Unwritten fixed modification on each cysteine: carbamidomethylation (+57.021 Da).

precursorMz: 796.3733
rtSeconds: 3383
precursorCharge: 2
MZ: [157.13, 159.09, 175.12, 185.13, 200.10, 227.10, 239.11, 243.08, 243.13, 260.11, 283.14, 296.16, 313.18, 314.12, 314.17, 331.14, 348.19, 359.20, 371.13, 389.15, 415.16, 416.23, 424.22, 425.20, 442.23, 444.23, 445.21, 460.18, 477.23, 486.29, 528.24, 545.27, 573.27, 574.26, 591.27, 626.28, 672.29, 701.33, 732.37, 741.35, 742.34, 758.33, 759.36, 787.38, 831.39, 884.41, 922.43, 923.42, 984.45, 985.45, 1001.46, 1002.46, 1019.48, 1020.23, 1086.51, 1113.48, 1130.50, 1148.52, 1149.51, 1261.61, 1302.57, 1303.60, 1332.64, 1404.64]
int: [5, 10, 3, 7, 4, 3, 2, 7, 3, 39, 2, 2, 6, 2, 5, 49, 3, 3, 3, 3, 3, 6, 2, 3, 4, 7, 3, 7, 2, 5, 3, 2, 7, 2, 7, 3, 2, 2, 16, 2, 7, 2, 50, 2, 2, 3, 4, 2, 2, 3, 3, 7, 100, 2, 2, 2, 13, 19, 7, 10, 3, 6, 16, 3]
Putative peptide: MQALEPYPANENSK - very strong
Mods: none; Theoretical neutral mass: 1590.7348 Da; Mass error: -1.7 ppm; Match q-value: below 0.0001; Neutral mass: 1590.732 Da
Fragment assignments: 157.13 internal AL-28; 185.13 internal AL; 200.10 internal QA; 227.10 internal EP; 243.08 b2-17; 243.13 internal LE; 260.11 b2; 283.14 internal PAN; 296.16 internal ALE-18; 313.18 internal QAL; 314.12 b3-17; 314.17 internal ALE; 331.14 b3; 348.19 y3; 416.23 a4; 442.23 internal QALE; 444.23 b4; 477.23 y4; 545.27 a5; 573.27 b5; 591.27 y5; 741.35 y7-18; 742.34 y7-17; 759.36 y7; 922.43 y8; 984.45 b9-17; 985.45 b9-17 13C; 1019.48 y9; 1130.50 y10-18; 1148.52 y10; 1261.61 y11; 1332.64 y12

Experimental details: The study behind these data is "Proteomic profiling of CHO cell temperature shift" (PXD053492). The sample comes from Cricetulus griseus. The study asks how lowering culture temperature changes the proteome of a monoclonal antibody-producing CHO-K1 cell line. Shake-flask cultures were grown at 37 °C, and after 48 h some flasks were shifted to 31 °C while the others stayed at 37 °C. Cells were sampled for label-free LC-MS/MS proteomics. Recorded for this sample: strain: CHO-K1 (monoclonal antibody producing); material: cells; medium: SFM-II; treatment: 37 °C (no shift). The peptides come from proteins digested with trypsin. Peptides were fragmented with HCD and the spectra were recorded on Orbitrap Eclipse.